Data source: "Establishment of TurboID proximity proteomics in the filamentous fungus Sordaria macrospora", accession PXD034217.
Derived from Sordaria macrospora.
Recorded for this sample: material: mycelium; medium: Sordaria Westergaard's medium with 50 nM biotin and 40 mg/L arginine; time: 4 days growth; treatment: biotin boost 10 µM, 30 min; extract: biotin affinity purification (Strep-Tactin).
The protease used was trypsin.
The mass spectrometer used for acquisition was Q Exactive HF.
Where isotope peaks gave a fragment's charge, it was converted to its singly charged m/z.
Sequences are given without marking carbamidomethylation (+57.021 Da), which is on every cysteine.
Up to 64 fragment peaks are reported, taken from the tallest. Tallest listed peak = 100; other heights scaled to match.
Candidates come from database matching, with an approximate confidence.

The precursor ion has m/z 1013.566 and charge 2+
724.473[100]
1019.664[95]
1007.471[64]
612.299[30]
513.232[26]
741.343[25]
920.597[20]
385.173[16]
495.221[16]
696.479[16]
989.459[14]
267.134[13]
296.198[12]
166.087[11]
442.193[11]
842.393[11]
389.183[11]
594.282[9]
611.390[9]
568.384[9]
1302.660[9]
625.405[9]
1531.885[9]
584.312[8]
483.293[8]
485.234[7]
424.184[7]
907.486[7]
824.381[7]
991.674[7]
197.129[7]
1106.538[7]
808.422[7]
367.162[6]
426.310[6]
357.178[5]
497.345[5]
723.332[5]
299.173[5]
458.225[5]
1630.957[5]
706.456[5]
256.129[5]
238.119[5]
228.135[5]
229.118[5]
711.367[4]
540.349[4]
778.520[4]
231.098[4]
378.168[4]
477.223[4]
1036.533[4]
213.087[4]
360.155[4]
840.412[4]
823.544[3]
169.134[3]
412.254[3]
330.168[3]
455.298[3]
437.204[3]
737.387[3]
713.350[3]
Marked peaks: y1 = 166.087, internal VP-CO = 169.134, internal VP = 197.129, internal TE-H2O = 213.087, internal AGV = 228.135, internal VE = 229.118, internal TE = 231.098, internal PGT-H2O = 238.119, internal PGT = 256.129, y2 = 267.134, b3-NH3 = 296.198, internal AAGV = 299.173, internal VET = 330.168, internal EGAV = 357.178, y3-H2O = 378.168, internal PGTE = 385.173, b4 = 426.310, internal PGTEG = 442.193, b5 = 497.345, internal PGTEGA = 513.232, b6 = 568.384, b7 = 625.405, a8 = 696.479, b8-H2O = 706.456, b8 = 724.473, b10 = 920.597, y10-H2O = 989.459, a11 = 991.674, y10 = 1007.471, b11 = 1019.664, y11 = 1106.538, y13 = 1302.660, b17 = 1531.885, b18 = 1630.957
Leading candidate: KLAIAAGVPVVPGTEGAVETF
Match confidence: confident
Other candidates: none
Elemental formula: C93H152N22O28
Backbone bonds with an ion: 11 of 20
Species: Sordaria macrospora
Neutral mass: 2025.117 Da
Peptide ends: one end was not made by the enzyme